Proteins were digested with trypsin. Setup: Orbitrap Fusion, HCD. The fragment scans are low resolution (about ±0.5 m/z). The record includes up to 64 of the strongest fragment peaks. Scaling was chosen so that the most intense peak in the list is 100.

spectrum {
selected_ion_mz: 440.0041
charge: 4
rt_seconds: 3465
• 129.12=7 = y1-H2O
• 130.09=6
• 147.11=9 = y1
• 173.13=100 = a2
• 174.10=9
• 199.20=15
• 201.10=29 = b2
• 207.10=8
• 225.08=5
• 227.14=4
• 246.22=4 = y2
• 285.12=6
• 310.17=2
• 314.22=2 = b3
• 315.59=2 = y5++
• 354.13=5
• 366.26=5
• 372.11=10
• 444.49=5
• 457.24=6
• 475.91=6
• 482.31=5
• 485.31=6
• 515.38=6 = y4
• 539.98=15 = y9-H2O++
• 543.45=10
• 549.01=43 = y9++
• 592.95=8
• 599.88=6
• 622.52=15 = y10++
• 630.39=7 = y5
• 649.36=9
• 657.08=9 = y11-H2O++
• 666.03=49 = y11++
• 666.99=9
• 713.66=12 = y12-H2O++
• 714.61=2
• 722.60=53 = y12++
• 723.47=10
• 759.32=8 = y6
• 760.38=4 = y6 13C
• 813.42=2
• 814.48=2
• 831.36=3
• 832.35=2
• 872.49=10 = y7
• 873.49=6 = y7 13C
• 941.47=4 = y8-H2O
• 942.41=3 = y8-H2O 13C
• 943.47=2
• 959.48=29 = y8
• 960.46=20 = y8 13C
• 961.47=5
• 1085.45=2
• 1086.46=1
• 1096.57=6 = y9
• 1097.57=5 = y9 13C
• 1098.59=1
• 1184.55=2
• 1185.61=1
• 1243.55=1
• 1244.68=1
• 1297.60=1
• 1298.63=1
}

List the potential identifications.
1) LSIISFHSLEDRIVK - 99%